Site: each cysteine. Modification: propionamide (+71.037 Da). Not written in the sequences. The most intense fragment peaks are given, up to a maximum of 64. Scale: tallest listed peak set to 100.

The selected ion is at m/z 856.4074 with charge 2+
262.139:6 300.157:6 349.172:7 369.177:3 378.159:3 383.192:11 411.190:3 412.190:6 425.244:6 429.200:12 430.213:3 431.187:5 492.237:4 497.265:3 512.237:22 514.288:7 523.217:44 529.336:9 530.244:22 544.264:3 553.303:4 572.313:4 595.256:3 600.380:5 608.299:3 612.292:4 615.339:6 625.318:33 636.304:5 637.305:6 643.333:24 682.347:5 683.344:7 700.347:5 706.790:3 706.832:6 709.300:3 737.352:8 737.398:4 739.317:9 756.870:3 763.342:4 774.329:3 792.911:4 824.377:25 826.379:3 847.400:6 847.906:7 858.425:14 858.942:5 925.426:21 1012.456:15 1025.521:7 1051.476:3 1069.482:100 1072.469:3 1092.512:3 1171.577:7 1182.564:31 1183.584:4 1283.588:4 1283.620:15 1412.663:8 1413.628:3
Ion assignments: 262.139 y2+ +DK; 349.172 y3+ +S; 523.217 y4+ +C; 636.304 y5+ +I; 737.352 y6+ +T; 824.377 y7+ +S; 925.426 y8+ +T; 1012.456 y9+ +S; 1069.482 y10+ +G; 1182.564 y11+ +L; 1283.620 y12+ +T; 1412.663 y13+ +E; 706.832 y13++; 300.157 b3+ +EAV; 429.200 b4+ +E; 530.244 b5+ +T; 643.333 b6+ +L; 700.347 b7+ +G; 1051.476 y10-H2O+; 411.190 b4-H2O+; 512.237 b5-H2O+; 625.318 b6-H2O+; 682.347 b7-H2O+; 1171.577 b12-H2O+; 615.339 a6+; 847.400 precursor-H2O++; 847.906 precursor-NH3++
Possible identities:
1. EAVETLGSTSTICSDK [0.99]
PTMs: only the fixed ones | Elemental formula: C69H118N18O30S | Calculated monoisotopic mass: 1710.7982 Da | Precursor error: +1.2 ppm | Matched intensity: 71% | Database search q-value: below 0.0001

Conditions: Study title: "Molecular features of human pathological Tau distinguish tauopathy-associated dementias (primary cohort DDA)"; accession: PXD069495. Sample species: Homo sapiens. Sample conditions: material: cerebral cortex; clinical group: chronic traumatic encephalopathy; extract: sarkosyl-insoluble fraction. The enzyme used for digestion was trypsin. Acquisition was done on timsTOF Pro.